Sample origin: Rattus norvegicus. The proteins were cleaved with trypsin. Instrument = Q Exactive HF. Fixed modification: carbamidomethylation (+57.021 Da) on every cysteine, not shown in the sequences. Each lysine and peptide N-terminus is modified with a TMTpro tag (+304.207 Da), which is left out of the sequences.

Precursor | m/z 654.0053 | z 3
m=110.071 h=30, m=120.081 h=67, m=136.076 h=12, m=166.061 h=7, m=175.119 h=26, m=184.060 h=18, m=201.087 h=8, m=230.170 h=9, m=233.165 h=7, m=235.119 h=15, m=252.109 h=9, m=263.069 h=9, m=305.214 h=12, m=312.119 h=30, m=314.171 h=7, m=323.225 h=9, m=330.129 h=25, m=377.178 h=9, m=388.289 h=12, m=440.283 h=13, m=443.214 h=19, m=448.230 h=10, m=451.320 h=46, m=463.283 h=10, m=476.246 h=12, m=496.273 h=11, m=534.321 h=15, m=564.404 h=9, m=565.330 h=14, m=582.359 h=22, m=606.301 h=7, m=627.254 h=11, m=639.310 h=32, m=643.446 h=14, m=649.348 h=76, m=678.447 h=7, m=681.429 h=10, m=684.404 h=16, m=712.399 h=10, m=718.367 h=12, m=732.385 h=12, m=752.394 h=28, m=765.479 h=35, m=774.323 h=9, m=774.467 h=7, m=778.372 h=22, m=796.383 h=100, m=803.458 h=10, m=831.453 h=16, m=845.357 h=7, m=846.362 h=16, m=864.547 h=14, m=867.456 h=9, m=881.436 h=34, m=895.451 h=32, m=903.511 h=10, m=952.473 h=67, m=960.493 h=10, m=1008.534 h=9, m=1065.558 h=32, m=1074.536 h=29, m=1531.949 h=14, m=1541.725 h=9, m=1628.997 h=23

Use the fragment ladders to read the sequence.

Precursor m/z 654.0053 at 3+ works out to 1958.994 Da neutral mass.

y series, C-terminal end first, starting from the mass of water plus a proton (19.018):
y1 175.119: +156.101 = R
y3 377.178: +202.059 = a gap that may be A + M, or D + S (this step gives no order)
y4 476.246: +99.068 = V
y5 639.310: +163.064 = Y
y6 752.394: +113.084 = L/I
y7 881.436: +129.042 = E
y8 952.473: +71.037 = A
y9 1065.558: +113.085 = L/I
From the final y ion to the whole peptide (MH+): 894.44 = an unresolved gap

b ladder, read from the N-terminal end, beginning with a proton (1.007):
b2 463.283: +462.276 = a gap that may be A + S, or G + T, after taking off the terminal +304.21 (this step gives no order)
b3 534.321: +71.038 = A
b4 649.348: +115.027 = D
b5 796.383: +147.035 = M(+15.99)
b6 895.451: +99.068 = V
b7 1008.534: +113.083 = L/I

That gives {462.276}ADM[Oxidation]VLAELYV{202.059}R; these steps do not settle the rest. I and L are not distinguished.

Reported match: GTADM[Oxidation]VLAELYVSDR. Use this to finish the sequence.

Gap 462.276 -> [TMTpro]-GT (462.276)
Gap 202.059 -> SD (202.059)
Its calculated mass is 1958.994 Da, and the precursor gives 1958.994.

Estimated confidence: 99%
Fragment assignments:
ion	m/z
b5	796.38
b4	649.35
y8	952.47
y7	881.44
y5	639.31
y9	1065.56
b6	895.45
y6	752.39
y1	175.12
b5-18	778.37
b6-64	831.45
b3	534.32
Imm-Y	136.08
whole tag	305.21
b5-64	732.39
y4	476.25
b2	463.28
y3	377.18
b7	1008.53
a6	867.46
internal DM[Oxidation]	263.07
internal AE	201.09
internal LAE	314.17